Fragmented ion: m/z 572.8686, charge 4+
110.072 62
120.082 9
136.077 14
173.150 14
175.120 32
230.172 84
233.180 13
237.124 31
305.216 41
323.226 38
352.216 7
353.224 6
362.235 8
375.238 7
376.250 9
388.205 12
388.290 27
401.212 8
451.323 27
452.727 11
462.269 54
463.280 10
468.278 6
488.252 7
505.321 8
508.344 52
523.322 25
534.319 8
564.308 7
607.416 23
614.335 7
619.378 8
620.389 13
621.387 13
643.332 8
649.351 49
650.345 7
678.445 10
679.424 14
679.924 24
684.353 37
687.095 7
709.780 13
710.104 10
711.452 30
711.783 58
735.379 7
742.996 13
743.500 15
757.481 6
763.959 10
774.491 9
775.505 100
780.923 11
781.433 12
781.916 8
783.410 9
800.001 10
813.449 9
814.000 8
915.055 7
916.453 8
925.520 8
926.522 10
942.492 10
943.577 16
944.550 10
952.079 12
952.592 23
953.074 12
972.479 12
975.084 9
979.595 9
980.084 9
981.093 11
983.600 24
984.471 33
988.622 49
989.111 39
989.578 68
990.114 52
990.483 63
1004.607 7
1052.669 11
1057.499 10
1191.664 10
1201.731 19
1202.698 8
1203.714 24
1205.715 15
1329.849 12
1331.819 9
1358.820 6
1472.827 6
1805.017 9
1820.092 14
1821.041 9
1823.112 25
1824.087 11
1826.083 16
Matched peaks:
451.323	y1 +K[+304.2071]
508.344	y2 +G
607.416	y3 +V
678.445	y4 +A
775.505	y5 +P
362.235	b1 +[+304.2071]-G
463.280	b2 +T
534.319	b3 +A
649.351	b4 +D
757.481	b6 2+ +K[+304.2071]K[+304.2071]
505.321	b6 3+
1820.092	b10-H2O
305.216	tag ion
Shortlist:
1) [+304.2071]-GTADK[+304.2071]K[+304.2071]PAVGK[+304.2071] (99%)
Chemical formula: C78[13C]28H182N18[15N]8O27 | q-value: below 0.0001 | Taxon: Mus musculus | Neutral mass: 2287.445 Da

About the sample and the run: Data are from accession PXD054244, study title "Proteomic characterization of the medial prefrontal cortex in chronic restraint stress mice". Species of origin: Mus musculus. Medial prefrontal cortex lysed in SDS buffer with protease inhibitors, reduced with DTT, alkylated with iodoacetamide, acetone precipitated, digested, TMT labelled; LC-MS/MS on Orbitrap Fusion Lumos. Sample conditions: material: medial prefrontal cortex. Peptides were generated by digestion with trypsin. The instrument in this experiment was Orbitrap Fusion Lumos.